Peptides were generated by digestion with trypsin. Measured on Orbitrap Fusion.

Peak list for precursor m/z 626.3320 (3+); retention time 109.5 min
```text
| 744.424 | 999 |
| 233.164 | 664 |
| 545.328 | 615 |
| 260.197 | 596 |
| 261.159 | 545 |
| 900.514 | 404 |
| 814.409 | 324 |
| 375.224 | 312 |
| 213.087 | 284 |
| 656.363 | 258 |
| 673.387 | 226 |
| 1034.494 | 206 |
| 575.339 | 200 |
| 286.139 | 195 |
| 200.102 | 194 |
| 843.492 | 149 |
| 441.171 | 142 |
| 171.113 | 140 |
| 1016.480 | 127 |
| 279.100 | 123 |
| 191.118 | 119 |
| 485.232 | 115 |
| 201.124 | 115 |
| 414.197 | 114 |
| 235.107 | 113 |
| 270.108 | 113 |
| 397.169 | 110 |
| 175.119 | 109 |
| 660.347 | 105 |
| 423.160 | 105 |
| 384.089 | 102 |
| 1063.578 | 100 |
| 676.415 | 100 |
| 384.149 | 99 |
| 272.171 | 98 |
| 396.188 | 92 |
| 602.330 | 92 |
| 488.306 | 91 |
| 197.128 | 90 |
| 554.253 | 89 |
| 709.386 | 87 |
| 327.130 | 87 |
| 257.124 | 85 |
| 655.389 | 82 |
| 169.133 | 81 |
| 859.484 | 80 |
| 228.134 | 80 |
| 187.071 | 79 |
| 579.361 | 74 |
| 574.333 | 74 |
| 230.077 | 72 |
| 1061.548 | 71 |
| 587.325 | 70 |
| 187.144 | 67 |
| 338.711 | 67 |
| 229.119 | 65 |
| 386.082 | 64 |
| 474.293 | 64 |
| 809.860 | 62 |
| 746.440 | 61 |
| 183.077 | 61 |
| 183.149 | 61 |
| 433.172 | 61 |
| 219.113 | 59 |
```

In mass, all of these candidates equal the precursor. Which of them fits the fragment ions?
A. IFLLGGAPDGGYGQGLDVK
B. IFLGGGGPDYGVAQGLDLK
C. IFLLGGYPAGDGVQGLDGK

Answer: B

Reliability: 0.99
Fragment ions: y7 = 744.424; a2 = 233.164; y5 = 545.328; y2 = 260.197; b2 = 261.159; y9 = 900.514; b9 = 814.409; y3 = 375.224; internal PD = 213.087; y6-17 = 656.363; y6 = 673.387; b11 = 1034.494; internal GLD = 286.139; internal AQ = 200.102; y8 = 843.492; internal LG = 171.113; b11-18 = 1016.480; internal LD-28 = 201.124; internal QGLD = 414.197; internal GPD = 270.108; y10 = 1063.578; b7 = 602.330; y4 = 488.306; internal GGPD = 327.130; internal AQG = 257.124; internal LGG = 228.134; a7 = 574.333; internal LD = 229.119; internal GPDY = 433.172